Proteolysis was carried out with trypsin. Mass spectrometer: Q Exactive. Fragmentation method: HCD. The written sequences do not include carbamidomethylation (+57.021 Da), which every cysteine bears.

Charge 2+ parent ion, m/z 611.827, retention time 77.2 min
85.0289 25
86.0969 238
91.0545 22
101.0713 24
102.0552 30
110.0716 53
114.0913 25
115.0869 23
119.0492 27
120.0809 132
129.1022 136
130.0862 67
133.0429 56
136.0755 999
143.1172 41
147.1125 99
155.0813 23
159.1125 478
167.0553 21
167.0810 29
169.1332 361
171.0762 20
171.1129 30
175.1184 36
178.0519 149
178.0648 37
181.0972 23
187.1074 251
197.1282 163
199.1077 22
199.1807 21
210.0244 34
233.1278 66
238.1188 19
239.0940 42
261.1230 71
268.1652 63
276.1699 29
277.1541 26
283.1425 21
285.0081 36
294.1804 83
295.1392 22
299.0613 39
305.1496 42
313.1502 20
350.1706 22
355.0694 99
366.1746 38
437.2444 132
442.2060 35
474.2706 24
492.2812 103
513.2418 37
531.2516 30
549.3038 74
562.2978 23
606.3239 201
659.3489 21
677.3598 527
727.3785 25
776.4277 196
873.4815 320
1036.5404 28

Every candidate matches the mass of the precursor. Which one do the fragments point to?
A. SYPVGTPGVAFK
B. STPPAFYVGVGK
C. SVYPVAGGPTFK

C, i.e. SVYPVAGGPTFK.

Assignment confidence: 0.99
Labelled peaks: 136.0755 -> Imm-Y; 677.3598 -> y7; 159.1125 -> a2; 169.1332 -> int(PV-CO); 873.4815 -> y9; 187.1074 -> b2; 606.3239 -> y6; 776.4277 -> y8; 197.1282 -> int(PV); 129.1022 -> y1-H2O; 120.0809 -> Imm-F; 437.2444 -> y9++; 492.2812 -> y4; 147.1125 -> y1; 294.1804 -> y2; 549.3038 -> y5; 261.1230 -> int(YP); 130.0862 -> y1-NH3; 233.1278 -> int(YP-CO); 268.1652 -> int(PVA); 143.1172 -> int(VA-CO); 171.1129 -> int(VA); 276.1699 -> y2-H2O; 1036.5404 -> y10; 277.1541 -> y2-NH3; 474.2706 -> y4-H2O; 181.0972 -> int(PT-H2O); 155.0813 -> int(GP); 199.1077 -> int(PT); 350.1706 -> b3; 659.3489 -> y7-H2O; 313.1502 -> int(GGPT)